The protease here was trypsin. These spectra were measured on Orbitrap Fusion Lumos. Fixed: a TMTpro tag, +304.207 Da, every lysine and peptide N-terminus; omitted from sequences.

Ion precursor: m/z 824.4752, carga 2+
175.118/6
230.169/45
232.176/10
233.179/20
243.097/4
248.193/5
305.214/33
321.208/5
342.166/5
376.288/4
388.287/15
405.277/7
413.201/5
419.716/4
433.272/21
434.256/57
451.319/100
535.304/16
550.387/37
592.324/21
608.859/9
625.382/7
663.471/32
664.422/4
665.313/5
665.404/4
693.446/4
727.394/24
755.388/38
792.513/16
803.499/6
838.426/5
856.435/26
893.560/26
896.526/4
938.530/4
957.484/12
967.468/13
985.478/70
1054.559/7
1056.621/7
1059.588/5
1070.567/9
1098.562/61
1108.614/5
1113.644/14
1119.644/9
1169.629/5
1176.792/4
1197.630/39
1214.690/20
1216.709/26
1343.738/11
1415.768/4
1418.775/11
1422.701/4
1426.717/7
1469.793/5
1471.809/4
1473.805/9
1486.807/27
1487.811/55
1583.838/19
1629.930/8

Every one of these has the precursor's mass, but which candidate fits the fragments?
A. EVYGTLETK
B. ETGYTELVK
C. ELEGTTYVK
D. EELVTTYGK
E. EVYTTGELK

B. Count of matched b and y ions: 4 for A, 16 for B, 6 for C, 4 for D and 5 for E.

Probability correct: 99%
Peak assignments: 451.319 y1, 985.478 b6, 1098.562 b7, 434.256 b1, 1197.630 b8, 755.388 b4, 550.387 y2, 305.214 tag ion, 663.471 y3, 856.435 b5, 893.560 y5, 727.394 a4, 592.324 b3, 1214.690 y8, 792.513 y4, 535.304 b2, 1113.644 y7, 967.468 b6-H2O, 957.484 a6, 1070.567 a7, 1056.621 y6, 838.426 b5-H2O, 1169.629 a8